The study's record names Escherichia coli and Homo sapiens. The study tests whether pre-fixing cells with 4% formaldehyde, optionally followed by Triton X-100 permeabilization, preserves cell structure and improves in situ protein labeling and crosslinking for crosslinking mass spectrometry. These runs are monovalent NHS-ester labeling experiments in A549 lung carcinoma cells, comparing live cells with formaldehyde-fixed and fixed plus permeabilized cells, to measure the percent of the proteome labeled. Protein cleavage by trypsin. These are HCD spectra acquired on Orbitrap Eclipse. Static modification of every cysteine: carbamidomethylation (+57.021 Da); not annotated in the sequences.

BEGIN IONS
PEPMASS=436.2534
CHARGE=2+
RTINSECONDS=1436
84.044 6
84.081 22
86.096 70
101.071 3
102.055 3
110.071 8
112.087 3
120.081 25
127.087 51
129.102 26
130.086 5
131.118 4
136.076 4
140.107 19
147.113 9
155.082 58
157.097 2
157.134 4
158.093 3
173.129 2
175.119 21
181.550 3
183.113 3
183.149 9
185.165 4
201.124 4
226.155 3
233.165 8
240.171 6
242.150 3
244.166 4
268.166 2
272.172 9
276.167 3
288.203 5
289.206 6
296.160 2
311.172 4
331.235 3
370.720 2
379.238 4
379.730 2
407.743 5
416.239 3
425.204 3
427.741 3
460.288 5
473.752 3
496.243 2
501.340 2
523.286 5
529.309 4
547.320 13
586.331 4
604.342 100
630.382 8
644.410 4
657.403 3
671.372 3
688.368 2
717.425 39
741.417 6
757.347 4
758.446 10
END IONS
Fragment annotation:
y1 +R: 175.119
y2 +T: 276.167
y3 +K(+56.03): 460.288
y4 +S: 547.320
y5 +G: 604.342
y6 +I: 717.425
y7++ +P: 407.743
b2 +GP: 155.082
b3 +I: 268.166
y1-NH3: 158.093
y4-H2O: 529.309
y5-H2O: 586.331
a2: 127.087
a3: 240.171
precursor-NH3++: 427.741
imm L/I: 86.096
imm R-NH3: 112.087
Matches:
1. GPIGSK(+56.03)TR 90%
PTMs: propionylation on K6
Precursor error: -0.1 ppm
Matched intensity: 58%
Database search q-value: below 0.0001
Protein's organism: Homo sapiens